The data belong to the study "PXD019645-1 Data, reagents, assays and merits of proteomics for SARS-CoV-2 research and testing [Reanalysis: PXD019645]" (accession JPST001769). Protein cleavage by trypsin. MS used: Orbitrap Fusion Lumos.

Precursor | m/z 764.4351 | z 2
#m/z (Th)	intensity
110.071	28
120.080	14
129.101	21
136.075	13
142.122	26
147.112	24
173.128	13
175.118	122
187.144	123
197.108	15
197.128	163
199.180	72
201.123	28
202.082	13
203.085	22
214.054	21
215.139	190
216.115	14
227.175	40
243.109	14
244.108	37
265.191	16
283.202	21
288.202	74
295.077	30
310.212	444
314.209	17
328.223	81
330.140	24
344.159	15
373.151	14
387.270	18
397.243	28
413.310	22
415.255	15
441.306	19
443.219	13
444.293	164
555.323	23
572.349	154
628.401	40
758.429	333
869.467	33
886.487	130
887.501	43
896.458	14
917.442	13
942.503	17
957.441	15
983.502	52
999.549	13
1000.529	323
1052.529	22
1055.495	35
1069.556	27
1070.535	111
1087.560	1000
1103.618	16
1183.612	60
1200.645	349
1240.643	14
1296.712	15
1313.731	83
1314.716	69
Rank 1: LTLLSNQWQGVIR 99%
Mods: none
Explained intensity: 86%
Cleavages seen: 11 of 12
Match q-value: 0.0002
Peak identities: y9+ = 1087.560, b3-H2O+ = 310.212, y10+ = 1200.645, y6+ = 758.429, y8+ = 1000.529, b2+ = 215.139, y4+ = 444.293, b2-H2O+ = 197.128, y5+ = 572.349, y7+ = 886.487, a2+ = 187.144, y1+ = 175.118, y9-NH3+ = 1070.535, y11+ = 1313.731, b3+ = 328.223, y2+ = 288.202, internal LL-CO = 199.180, y10-NH3+ = 1183.612, y8-NH3+ = 983.502, internal LL = 227.175, y7-NH3+ = 869.467, internal LS = 201.123, y9-H2O+ = 1069.556, internal SNQ = 330.140, y5-NH3+ = 555.323, a4+ = 413.310, b4+ = 441.306, y3+ = 387.270, internal LLS = 314.209, internal TLLS = 415.255, y11-NH3+ = 1296.712, internal NQ = 243.109, internal LS-CO = 173.128, internal SN = 202.082